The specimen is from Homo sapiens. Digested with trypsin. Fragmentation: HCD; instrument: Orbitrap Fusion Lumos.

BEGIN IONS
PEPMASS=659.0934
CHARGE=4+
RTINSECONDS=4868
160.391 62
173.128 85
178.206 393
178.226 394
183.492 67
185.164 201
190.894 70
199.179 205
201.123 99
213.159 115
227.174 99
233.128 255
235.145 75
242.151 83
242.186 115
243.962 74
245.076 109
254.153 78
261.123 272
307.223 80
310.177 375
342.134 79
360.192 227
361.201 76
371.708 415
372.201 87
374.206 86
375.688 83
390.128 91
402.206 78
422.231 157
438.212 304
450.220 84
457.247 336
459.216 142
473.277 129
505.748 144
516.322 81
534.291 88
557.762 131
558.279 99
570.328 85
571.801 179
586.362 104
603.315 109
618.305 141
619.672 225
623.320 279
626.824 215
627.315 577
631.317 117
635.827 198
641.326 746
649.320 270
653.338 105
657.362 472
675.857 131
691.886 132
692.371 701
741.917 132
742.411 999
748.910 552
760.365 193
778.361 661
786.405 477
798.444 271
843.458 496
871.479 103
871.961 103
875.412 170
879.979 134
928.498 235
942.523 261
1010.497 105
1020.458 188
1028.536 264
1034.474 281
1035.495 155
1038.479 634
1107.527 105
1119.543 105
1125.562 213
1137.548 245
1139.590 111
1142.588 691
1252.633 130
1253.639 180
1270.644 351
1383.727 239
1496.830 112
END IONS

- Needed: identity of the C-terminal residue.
  K (lysine).

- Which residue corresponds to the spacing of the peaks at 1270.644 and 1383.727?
  The match is leucine or isoleucine (L/I): gap 113.083, residue mass 113.084.

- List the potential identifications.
  LKEYDEPYVLLQNK[GG]ESLFYK, probability 99%

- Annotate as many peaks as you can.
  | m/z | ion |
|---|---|
| 692.371 | y10^2 |
| 1142.588 | y8 |
| 778.361 | b6 |
| 1038.479 | b8 |
| 627.315 | y9-17^2 |
| 748.910 | y11^2 |
| 786.405 | y6 |
| 657.362 | y5 |
| 310.177 | y2 |
| 1270.644 | y9 |
| 457.247 | y3 |
| 438.212 | b7^2 |
| 261.123 | int(PY) |
| 798.444 | y12^2 |
| 649.320 | b5 |
| 1028.536 | y7 |
| 233.128 | int(PY-28) |
| 1137.548 | b9 |
| 1383.727 | y10 |
| 928.498 | y14^2 |
| 360.192 | int(PYV) |
| 626.824 | y9-18^2 |
| 1125.562 | y8-17 |
| 199.179 | int(LL-28) |
| 185.164 | int(VL-28) |
| 635.827 | y9^2 |
| 1020.458 | b8-18 |
| 1253.639 | y9-18 M+1 |
| 571.801 | y8^2 |
| 875.412 | b7 |
| 879.979 | y13^2 |
| 1252.633 | y9-18 |
| 473.277 | int(PYVL) |
| 631.317 | b5-18 |
| 213.159 | int(VL) |
| 242.186 | b2 |
| 1496.830 | y11 |
| 245.076 | int(DE) |
| 1119.543 | b9-18 |
| 586.362 | int(PYVLL) |
| 201.123 | int(SL) |
| 227.174 | int(LL) |
| 534.291 | b4 |
| 173.128 | int(SL-28) |
| 570.328 | y4 |
| 242.151 | int(LQ) |